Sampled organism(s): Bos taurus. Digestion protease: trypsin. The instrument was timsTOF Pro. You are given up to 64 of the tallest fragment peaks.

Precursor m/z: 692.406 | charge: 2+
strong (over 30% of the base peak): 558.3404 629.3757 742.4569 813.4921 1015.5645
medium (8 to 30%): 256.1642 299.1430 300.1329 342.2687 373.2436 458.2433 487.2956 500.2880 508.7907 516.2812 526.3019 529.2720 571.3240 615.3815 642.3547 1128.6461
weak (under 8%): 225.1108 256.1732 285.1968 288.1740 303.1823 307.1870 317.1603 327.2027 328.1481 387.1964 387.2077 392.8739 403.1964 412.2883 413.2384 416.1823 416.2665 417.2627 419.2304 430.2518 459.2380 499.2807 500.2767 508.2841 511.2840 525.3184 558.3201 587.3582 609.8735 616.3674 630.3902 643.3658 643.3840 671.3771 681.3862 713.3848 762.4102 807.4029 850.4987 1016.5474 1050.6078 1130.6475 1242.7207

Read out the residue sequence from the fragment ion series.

Given a precursor m/z of 692.406 and a charge of 2+, the neutral mass equals 1382.797 Da.

From a start of water plus a proton (19.018), the y ions read from the C-terminal end:
y2 303.1823: +284.1645 = a gap consistent with Q + R
y3 416.2665: +113.0842 = L/I
y4 487.2956: +71.0291 = A
y5 558.3404: +71.0448 = A
y6 629.3757: +71.0353 = A
y7 742.4569: +113.0812 = L/I
y8 813.4921: +71.0352 = A
y(n) 1015.5645: +202.0724 = a gap consistent with A + M, or C + V, or D + S
y(n) 1128.6461: +113.0816 = L/I
From the last y ion to the intact peptide (MH+): 255.16 = a gap consistent with R + V

Take a proton (1.007) as the start and read the b series from the N-terminus:
b(n) 256.1642: +255.1569 = a gap consistent with R + V
b(n) 571.3240: +315.1598 = an open gap
b(n) 642.3547: +71.0307 = A

These singly charged ions give only part of the sequence: [gap 255.1569]L[gap 202.0724]ALAAAL[gap 284.1645]. I and L are not distinguished.

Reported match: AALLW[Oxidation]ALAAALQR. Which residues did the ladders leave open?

- AAL: calculated 255.158, observed 255.1569
- W[Oxidation]: calculated 202.074, observed 202.0724
- QR: calculated 284.160, observed 284.1645
Calculated mass 1382.803 Da; observed 1382.797 Da.

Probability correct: 90%
Ion assignments: 256.1642 -> b3, 303.1823 -> y2, 327.2027 -> internal-ALAA, 416.2665 -> y3, 487.2956 -> y4, 500.2880 -> internal-ALLW[Oxidation], 508.2841 -> y9(2+), 558.3404 -> y5, 571.3240 -> b5, 629.3757 -> y6, 642.3547 -> b6, 742.4569 -> y7, 813.4921 -> y8, 1015.5645 -> y9, 1128.6461 -> y10